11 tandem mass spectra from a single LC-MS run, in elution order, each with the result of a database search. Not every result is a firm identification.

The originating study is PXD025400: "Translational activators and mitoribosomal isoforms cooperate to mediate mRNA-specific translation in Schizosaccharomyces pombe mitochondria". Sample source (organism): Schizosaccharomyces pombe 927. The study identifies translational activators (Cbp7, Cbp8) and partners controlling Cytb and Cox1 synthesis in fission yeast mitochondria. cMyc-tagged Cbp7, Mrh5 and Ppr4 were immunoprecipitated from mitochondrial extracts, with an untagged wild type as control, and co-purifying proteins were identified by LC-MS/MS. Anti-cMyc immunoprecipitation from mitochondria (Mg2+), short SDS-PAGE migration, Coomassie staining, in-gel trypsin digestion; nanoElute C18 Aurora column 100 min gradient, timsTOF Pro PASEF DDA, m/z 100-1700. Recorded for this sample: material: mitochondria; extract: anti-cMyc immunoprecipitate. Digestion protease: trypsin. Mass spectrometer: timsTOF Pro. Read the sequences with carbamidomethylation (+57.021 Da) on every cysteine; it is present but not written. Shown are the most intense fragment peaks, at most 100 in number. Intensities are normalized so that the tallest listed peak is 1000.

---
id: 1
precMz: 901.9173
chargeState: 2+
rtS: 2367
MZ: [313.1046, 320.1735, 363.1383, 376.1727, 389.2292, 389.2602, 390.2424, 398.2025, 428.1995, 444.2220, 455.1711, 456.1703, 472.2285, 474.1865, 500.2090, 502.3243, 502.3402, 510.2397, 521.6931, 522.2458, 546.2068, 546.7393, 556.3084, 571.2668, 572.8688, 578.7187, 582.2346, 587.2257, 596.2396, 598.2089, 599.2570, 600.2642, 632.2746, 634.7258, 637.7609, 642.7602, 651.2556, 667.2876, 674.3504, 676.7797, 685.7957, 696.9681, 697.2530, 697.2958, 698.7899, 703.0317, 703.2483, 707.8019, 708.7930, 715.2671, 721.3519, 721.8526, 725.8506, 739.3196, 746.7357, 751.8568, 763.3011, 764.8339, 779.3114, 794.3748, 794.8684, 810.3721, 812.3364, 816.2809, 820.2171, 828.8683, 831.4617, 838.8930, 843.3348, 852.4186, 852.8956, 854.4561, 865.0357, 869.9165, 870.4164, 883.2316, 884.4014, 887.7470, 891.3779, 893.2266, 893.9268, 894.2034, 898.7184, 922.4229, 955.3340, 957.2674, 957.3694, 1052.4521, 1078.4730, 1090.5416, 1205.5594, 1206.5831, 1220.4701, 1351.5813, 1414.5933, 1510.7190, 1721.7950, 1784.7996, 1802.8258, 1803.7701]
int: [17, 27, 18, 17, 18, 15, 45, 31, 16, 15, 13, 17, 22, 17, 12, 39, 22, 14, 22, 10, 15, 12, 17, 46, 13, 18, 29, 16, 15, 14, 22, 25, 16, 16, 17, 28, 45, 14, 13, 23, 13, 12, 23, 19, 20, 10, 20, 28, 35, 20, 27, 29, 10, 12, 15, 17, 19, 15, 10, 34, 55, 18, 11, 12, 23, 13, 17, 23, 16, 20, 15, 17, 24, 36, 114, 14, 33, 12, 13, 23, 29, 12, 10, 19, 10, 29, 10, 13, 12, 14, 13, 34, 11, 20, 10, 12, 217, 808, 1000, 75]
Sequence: QSM[+15.9949]HVDEESNQILEK [strong]
Precursor mass error: +2.7 ppm
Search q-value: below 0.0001
Observed mass: 1801.820 Da
Fragment ions: b3 = 363.1383, y4 = 502.3243, b9-17^2 = 521.6931, a5 = 571.2668, b10-17^2 = 578.7187, b5-17 = 582.2346, b10^2 = 587.2257, b5 = 599.2570, b11^2 = 651.2556, b6-17 = 697.2530, b12-18^2 = 698.7899, b12^2 = 707.8019, y13^2 = 794.3748, b14^2 = 828.8683, y7 = 831.4617, b7 = 843.3348, precursor-64^2 = 869.9165, b8-17 = 955.3340, b12 = 1414.5933, precursor = 1802.8258

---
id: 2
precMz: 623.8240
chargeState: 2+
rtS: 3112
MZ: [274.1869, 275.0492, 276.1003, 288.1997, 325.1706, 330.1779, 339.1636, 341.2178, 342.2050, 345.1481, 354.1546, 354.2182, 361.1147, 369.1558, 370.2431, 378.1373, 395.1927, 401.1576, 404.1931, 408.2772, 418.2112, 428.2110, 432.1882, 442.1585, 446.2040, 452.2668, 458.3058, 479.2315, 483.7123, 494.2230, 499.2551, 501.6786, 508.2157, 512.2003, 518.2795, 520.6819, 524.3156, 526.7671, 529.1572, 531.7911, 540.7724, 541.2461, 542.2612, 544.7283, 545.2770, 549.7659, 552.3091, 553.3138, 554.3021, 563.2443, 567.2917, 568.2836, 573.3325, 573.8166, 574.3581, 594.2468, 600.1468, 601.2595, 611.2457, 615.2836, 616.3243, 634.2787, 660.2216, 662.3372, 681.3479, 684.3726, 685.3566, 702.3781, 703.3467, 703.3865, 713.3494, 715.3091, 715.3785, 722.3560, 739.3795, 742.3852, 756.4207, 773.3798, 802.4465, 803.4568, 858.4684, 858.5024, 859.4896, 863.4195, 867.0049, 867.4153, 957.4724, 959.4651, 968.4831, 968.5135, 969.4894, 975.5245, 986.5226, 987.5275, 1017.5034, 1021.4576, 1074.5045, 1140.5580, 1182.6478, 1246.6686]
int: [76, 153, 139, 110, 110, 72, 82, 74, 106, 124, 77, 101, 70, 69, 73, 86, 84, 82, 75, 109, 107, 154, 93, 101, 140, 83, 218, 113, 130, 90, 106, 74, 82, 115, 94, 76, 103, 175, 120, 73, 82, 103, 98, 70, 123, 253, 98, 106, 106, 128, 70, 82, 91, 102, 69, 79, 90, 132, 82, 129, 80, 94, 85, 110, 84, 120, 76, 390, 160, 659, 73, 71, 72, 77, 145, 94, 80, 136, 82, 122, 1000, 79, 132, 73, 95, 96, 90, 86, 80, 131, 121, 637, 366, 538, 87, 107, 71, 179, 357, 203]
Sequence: IM[+15.9949]QGVEDAVIR [very strong]
Precursor mass error: -4.2 ppm
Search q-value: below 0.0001
Observed mass: 1245.633 Da
Fragment ions: y2 = 288.1997, y3-17 = 370.2431, a4 = 418.2112, M[+15.9949]QGV internal = 432.1882, b4 = 446.2040, y4 = 458.3058, b5 = 545.2770, y10^2 = 567.2917, y5 = 573.3325, y6-18 = 684.3726, y6-17 = 685.3566, y6 = 702.3781, y8 = 858.4684, b9 = 959.4651, y9-18 = 968.5135, y9-17 = 969.4894, y9 = 986.5226

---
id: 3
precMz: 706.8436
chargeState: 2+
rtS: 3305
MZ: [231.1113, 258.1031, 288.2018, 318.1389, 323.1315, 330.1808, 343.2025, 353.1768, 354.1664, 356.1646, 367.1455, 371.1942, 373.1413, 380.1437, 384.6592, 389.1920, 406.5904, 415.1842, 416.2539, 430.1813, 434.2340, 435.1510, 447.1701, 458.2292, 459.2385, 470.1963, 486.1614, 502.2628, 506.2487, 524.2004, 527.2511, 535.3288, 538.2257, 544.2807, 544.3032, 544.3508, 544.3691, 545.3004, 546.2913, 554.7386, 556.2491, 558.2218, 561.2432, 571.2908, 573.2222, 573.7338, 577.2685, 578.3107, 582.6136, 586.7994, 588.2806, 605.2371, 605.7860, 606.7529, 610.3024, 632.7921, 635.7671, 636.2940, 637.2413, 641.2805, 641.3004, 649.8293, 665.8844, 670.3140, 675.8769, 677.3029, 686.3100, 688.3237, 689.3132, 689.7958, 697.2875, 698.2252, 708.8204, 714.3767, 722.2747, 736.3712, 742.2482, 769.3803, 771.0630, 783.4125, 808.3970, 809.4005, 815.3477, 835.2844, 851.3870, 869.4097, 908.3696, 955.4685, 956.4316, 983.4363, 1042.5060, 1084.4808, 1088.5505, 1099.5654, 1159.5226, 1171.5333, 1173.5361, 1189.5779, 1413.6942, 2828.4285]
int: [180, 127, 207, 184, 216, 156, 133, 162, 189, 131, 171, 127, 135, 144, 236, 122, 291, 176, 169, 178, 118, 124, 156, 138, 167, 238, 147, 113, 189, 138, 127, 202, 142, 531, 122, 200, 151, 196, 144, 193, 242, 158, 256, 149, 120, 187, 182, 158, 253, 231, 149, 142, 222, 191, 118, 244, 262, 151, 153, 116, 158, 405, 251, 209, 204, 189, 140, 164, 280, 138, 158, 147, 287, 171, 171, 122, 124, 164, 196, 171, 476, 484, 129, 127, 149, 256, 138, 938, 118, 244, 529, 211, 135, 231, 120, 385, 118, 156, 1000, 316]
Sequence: LQESFTYPNASR [strong]
Precursor mass error: -0.4 ppm
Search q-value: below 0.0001
Observed mass: 1411.673 Da
Fragment ions: a3 = 343.2025, b3-18 = 353.1768, b3-17 = 354.1664, b3 = 371.1942, b4 = 458.2292, y5-17 = 527.2511, y5 = 544.2807, y10-18^2 = 577.2685, b5-17 = 588.2806, y11-18^2 = 641.3004, b6-18 = 688.3237, b6-17 = 689.3132, y7 = 808.3970, y7 isotope = 809.4005, b7-18 = 851.3870, b7 = 869.4097, y8 = 955.4685, y9 = 1042.5060, y10 = 1171.5333

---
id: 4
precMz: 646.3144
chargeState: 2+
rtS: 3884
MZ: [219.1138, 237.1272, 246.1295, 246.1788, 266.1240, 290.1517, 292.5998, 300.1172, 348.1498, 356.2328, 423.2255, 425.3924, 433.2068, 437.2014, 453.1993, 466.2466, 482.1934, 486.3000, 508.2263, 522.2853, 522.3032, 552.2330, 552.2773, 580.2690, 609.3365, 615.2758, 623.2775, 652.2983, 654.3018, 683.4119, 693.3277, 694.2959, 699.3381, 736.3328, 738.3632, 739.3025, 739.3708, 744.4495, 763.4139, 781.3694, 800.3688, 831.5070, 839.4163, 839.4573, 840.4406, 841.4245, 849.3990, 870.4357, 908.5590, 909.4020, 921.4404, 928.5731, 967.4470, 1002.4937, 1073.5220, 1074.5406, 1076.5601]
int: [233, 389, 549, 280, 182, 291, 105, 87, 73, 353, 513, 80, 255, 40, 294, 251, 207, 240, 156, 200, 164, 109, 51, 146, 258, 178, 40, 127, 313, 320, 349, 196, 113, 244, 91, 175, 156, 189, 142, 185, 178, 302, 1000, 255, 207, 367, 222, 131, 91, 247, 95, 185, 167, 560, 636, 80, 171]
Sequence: AFAYTSEVFEK [very strong]
Precursor mass error: +0.8 ppm
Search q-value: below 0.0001
Observed mass: 1290.614 Da
Fragment ions: b2 = 219.1138, b3 = 290.1517, y3 = 423.2255, b6-18 = 623.2775, y6 = 738.3632, y7 = 839.4163, y8 = 1002.4937, y9 = 1073.5220

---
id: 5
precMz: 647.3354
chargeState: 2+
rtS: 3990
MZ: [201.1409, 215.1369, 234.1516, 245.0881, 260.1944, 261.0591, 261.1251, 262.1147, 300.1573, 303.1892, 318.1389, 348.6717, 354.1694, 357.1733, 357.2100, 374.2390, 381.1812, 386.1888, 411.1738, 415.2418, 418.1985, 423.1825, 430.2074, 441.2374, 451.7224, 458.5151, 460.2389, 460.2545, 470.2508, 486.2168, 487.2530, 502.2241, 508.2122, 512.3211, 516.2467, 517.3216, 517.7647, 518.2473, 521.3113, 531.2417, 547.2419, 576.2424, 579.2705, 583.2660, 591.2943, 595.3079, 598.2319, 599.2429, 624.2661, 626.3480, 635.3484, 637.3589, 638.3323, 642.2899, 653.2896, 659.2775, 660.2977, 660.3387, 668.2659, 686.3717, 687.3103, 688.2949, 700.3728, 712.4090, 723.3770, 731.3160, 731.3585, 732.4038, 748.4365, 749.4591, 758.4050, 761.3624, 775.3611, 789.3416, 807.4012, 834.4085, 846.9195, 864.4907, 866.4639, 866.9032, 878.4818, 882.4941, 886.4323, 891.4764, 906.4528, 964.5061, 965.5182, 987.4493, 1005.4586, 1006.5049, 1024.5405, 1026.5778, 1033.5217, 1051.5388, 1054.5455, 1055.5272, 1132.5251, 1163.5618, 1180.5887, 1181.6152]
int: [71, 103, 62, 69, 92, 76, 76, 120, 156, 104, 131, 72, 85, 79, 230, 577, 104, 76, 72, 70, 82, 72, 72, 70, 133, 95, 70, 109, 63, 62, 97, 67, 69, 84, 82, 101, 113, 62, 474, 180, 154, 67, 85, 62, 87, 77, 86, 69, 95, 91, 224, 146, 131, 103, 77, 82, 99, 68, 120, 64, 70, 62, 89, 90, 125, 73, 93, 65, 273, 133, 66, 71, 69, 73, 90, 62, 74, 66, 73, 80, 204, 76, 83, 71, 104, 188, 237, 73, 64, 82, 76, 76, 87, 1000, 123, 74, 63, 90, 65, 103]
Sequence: IESSELNFNLK [very strong]
Precursor mass error: -3.8 ppm
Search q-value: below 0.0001
Observed mass: 1292.656 Da
Fragment ions: a2 = 215.1369, y2 = 260.1944, ELN internal = 357.1733, y3-17 = 357.2100, y3 = 374.2390, y9-17^2 = 517.7647, y4 = 521.3113, y5 = 635.3484, precursor-18^2 = 638.3323, y6 = 748.4365, y8 = 964.5061, y9-18 = 1033.5217, y9 = 1051.5388, y10-17 = 1163.5618, y10 = 1180.5887

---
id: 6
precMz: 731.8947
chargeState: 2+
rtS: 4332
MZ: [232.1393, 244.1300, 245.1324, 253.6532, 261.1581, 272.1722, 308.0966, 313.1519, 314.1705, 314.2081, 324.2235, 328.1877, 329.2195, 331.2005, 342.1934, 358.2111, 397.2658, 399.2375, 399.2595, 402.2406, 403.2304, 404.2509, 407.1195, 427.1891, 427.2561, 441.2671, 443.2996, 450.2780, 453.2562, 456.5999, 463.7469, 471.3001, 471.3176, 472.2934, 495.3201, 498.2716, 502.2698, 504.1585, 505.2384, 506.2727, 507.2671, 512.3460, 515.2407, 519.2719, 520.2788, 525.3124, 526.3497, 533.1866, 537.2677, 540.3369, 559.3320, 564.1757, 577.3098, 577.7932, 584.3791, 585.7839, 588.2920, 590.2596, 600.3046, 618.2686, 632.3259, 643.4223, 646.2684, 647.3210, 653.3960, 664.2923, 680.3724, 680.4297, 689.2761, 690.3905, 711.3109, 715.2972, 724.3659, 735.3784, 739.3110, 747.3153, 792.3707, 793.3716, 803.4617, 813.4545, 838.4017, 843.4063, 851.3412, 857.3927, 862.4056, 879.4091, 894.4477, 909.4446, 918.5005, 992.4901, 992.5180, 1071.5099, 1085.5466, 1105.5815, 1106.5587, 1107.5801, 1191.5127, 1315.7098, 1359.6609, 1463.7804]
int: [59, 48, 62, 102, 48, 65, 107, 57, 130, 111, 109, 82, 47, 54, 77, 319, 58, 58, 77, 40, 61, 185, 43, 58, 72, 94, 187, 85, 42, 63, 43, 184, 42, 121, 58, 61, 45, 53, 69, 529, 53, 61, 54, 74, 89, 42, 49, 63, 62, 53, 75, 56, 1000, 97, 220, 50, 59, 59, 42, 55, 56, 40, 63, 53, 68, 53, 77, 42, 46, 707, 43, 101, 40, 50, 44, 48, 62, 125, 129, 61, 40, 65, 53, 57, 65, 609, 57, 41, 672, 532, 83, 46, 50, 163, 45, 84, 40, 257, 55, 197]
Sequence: FPIIISGSEDGTVK [very strong]
Precursor mass error: +2.3 ppm
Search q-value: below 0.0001
Observed mass: 1461.775 Da
Fragment ions: b2 = 245.1324, IIS internal = 314.2081, y3-18 = 329.2195, b3 = 358.2111, y4 = 404.2509, a4 = 443.2996, b4 = 471.3001, y5 = 519.2719, b5 = 584.3791, b6-18 = 653.3960, y8 = 792.3707, y9 = 879.4091, y10 = 992.4901, y11 = 1105.5815, y13 = 1315.7098

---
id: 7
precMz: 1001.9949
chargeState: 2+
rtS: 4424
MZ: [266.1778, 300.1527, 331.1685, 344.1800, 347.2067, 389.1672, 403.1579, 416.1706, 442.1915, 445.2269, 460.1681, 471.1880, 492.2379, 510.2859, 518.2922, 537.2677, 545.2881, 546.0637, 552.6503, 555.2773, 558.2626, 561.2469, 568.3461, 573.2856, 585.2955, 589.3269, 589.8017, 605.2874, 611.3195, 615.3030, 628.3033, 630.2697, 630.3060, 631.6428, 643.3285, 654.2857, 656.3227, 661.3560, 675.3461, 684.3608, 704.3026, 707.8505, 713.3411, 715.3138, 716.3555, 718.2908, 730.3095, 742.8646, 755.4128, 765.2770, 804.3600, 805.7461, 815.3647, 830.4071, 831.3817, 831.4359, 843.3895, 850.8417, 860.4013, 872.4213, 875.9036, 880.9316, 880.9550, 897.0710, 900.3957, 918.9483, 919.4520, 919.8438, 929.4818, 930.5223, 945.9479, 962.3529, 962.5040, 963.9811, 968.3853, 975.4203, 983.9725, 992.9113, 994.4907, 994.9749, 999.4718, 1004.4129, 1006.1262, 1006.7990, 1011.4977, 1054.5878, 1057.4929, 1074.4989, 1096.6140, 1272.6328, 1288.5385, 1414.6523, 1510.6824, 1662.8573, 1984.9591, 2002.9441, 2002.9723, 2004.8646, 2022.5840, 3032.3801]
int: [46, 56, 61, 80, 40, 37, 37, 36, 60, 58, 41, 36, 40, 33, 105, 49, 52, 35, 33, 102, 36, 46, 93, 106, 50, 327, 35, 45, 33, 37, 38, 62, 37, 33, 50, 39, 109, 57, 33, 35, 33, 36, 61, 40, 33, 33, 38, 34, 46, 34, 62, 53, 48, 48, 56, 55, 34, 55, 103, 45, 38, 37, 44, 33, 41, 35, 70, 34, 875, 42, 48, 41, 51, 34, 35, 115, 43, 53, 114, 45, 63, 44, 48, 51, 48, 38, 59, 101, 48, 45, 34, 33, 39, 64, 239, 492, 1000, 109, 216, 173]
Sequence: IETTGATGEDVPGWATEIR [very strong]
Precursor mass error: +5.4 ppm
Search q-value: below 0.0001
Observed mass: 2001.975 Da
Fragment ions: b3 = 344.1800, ETTG internal = 389.1672, b4 = 445.2269, y4 = 518.2922, a6 = 545.2881, b6-18 = 555.2773, b6 = 573.2856, y5 = 589.3269, y11-17^2 = 628.3033, b7-18 = 656.3227, b8-18 = 713.3411, y14-17^2 = 742.8646, y16^2 = 830.4071, b9 = 860.4013, y17-17^2 = 872.4213, y17^2 = 880.9316, y8 = 929.4818, b10 = 975.4203, b11 = 1074.4989, y11 = 1272.6328, b14 = 1414.6523, precursor = 2002.9723

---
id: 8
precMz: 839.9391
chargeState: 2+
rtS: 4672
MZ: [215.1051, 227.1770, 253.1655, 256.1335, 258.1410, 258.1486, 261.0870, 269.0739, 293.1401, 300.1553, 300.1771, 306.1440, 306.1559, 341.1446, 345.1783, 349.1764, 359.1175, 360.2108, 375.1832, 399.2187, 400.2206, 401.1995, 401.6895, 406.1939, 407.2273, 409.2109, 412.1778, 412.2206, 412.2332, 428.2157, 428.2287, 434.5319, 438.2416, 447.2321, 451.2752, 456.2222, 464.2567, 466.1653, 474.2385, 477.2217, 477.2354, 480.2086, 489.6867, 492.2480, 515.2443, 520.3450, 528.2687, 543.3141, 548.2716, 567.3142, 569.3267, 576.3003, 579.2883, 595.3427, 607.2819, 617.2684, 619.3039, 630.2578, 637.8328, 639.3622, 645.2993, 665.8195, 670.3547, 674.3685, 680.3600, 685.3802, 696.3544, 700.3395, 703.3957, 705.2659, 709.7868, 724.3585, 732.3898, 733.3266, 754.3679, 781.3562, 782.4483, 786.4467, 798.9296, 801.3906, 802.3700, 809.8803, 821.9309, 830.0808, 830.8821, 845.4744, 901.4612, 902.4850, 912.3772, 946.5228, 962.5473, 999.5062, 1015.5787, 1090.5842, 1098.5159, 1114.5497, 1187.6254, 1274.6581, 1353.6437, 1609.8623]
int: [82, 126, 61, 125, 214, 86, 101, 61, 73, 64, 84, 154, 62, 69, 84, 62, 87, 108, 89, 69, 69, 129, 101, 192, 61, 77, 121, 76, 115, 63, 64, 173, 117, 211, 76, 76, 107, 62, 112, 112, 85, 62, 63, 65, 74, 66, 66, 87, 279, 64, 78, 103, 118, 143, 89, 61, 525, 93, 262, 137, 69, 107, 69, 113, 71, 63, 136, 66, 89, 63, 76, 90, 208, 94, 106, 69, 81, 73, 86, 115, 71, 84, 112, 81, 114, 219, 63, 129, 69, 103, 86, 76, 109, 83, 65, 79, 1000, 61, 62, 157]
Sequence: SVAFSPGSTLLAAAGDSK [very strong]
Precursor mass error: +3.7 ppm
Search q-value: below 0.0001
Observed mass: 1677.864 Da
Fragment ions: b3 = 258.1486, AFS internal = 306.1440, y3 = 349.1764, y4 = 406.1939, b5-18 = 474.2385, y5 = 477.2354, b5 = 492.2480, y6 = 548.2716, PGSTLL internal = 569.3267, y7 = 619.3039, y14^2 = 637.8328, y8 = 732.3898, y9 = 845.4744, y10 = 946.5228, y12 = 1090.5842, y13 = 1187.6254, y14 = 1274.6581

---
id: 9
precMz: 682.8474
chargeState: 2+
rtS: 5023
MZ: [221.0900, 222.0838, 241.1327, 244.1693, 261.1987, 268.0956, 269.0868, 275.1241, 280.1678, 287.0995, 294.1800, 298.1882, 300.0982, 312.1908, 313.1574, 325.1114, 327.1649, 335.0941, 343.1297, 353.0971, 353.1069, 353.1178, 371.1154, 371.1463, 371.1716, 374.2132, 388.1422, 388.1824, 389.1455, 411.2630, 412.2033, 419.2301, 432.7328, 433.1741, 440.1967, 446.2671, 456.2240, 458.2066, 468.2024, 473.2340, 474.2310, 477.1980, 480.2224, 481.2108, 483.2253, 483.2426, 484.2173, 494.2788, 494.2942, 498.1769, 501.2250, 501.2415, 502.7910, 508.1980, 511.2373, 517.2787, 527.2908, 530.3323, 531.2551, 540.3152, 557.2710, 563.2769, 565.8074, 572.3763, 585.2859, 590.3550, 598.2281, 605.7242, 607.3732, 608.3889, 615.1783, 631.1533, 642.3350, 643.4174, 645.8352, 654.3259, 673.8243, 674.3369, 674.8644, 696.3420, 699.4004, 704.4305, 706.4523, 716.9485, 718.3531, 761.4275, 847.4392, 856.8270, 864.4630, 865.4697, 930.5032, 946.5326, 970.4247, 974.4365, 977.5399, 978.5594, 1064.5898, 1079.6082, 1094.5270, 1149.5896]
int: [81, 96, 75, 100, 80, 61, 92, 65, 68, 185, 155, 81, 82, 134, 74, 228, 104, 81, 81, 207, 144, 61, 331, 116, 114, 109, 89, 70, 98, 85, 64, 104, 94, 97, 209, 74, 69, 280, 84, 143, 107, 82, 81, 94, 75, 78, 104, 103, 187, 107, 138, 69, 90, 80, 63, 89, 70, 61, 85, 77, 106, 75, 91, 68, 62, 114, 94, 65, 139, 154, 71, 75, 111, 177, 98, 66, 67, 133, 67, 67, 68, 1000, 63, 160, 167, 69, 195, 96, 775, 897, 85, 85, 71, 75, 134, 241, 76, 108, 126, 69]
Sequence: GNDTICPLSIFK [very strong]
Precursor mass error: -0.2 ppm
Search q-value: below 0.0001
Observed mass: 1363.680 Da
Fragment ions: b3-18 = 269.0868, b3 = 287.0995, y2 = 294.1800, b4-17 = 371.1154, ICP internal = 371.1716, b4 = 388.1422, y7^2 = 432.7328, CPLS internal = 458.2066, a5 = 473.2340, b5-18 = 483.2253, y4 = 494.2942, b5 = 501.2250, y5-17 = 590.3550, y5 = 607.3732, y11^2 = 654.3259, precursor-18^2 = 673.8243, precursor-17^2 = 674.3369, y6 = 704.4305, y7-17 = 847.4392, y7 = 864.4630, y8 = 977.5399

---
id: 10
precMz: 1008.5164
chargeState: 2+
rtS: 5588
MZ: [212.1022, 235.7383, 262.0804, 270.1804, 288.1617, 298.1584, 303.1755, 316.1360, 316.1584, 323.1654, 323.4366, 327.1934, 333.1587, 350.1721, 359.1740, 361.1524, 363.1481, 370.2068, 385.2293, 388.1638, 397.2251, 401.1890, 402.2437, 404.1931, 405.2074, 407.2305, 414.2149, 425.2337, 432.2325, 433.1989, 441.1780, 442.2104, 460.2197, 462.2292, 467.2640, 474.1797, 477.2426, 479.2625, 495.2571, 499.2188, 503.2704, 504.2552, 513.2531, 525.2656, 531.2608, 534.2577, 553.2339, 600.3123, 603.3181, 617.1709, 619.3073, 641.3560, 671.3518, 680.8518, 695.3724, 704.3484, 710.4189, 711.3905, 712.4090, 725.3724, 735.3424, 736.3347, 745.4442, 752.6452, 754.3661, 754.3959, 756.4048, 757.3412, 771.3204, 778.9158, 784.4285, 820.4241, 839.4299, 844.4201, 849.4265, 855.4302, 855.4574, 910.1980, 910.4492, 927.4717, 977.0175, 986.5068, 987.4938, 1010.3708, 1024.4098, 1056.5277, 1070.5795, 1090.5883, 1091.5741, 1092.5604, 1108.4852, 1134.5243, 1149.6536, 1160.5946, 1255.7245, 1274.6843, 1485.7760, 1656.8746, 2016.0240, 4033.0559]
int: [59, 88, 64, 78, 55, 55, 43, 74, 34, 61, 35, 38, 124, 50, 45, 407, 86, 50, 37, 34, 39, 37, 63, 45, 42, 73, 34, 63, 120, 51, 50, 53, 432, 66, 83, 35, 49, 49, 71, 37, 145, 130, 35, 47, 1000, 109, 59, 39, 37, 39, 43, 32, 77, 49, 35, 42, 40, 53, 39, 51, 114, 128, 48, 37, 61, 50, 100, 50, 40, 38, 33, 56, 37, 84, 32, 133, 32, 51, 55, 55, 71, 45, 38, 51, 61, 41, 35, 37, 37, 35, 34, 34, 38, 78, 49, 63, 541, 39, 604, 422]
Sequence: M[+15.9949]NVVAPNLAELIGEM[+15.9949]VGAR [very strong]
Precursor mass error: +0.1 ppm
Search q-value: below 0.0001
Observed mass: 2015.018 Da
Fragment ions: b2 = 262.0804, VVA internal = 270.1804, y3 = 303.1755, a3 = 333.1587, b3 = 361.1524, y4 = 402.2437, b4-18 = 442.2104, b4 = 460.2197, b5-18 = 513.2531, PNLAE internal = 525.2656, b5 = 531.2608, y7 = 735.3424, y15^2 = 778.9158, y8-64 = 784.4285, b8 = 855.4302, y12 = 1274.6843, y14 = 1485.7760, precursor = 2016.0240

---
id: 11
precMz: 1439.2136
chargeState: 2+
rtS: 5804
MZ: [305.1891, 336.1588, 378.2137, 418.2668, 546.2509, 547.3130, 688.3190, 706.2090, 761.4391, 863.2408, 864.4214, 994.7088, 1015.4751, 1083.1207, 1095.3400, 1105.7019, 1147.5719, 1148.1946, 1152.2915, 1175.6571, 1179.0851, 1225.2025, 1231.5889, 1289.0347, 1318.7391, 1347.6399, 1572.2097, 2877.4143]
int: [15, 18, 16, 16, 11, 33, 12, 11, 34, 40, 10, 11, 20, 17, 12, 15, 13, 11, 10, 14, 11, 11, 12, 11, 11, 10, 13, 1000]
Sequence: VSSDVEAGGNVTWDAASTANAITLELASK [weak]
Observed mass: 2876.413 Da
Fragment ions: y3 = 305.1891, y4 = 418.2668, y5 = 547.3130, b7 = 688.3190, y7 = 761.4391, b11 = 1015.4751, y13 = 1318.7391, precursor = 2877.4143